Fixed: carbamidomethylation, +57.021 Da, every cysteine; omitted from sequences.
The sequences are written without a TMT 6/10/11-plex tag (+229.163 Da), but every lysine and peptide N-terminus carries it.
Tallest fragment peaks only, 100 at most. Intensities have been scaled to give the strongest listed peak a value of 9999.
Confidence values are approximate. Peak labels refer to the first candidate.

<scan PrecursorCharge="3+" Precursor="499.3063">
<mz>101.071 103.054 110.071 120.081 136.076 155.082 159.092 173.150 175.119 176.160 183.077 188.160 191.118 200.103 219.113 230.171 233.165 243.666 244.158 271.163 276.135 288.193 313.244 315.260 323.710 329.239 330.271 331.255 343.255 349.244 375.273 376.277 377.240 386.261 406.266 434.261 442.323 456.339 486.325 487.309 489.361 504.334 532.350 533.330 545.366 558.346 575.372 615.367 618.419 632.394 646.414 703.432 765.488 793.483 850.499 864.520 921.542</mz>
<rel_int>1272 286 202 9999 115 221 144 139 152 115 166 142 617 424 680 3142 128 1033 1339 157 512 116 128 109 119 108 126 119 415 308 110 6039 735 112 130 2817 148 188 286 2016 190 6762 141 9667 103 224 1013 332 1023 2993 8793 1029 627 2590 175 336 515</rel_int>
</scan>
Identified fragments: 101.071 -> imm. Q; 120.081 -> imm. F; 191.118 -> int FA-28; 200.103 -> int AQ; 219.113 -> int FA; 230.171 -> intact tag; 244.158 -> y2-17^2+; 276.135 -> int FAG; 288.193 -> y3^2+; 349.244 -> a1; 376.277 -> y1; 377.240 -> b1; 406.266 -> a2; 434.261 -> b2; 486.325 -> y2-18; 487.309 -> y2-17; 504.334 -> y2; 533.330 -> b3; 558.346 -> y3-17; 575.372 -> y3; 615.367 -> y4-17; 618.419 -> a4; 632.394 -> y4; 646.414 -> b4; 703.432 -> y5; 765.488 -> a5; 793.483 -> b5; 850.499 -> y6; 864.520 -> b6; 921.542 -> b7
First choice: FGVIFAGAQK (0.99)
Modifications: only the fixed ones | Elemental formula: C66[13C]8H116N14[15N]2O16 | Error: +0.4 ppm | Share of listed intensity explained: 93% | Bond coverage: 9 of 9 | Protein: Phosphoserine aminotransferase (PSAT1, Q9Y617) | Position in protein: 191-200 | Protein's organism: Homo sapiens | Neutral mass: 1494.897 Da

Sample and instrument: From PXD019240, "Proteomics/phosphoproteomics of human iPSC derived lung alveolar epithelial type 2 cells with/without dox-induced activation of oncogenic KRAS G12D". The sample originates from Homo sapiens. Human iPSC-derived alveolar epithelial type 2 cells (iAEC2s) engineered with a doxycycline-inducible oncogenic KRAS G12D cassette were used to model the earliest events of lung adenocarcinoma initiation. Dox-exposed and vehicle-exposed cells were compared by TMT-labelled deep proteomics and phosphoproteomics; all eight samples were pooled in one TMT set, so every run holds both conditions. Recorded for this sample: strain: iPSC line with NKX2-1 GFP and SFTPC tdTomato reporters; material: iPSC-derived alveolar epithelial type 2 cells; genotype: doxycycline-inducible KRAS G12D in AAVS1; extract: whole proteome; tmt mix: doxycycline vs vehicle. Cleaved with trypsin. Which instrument? Q Exactive HF-X. Fragments with a clear isotope pattern were recalculated as singly charged ions.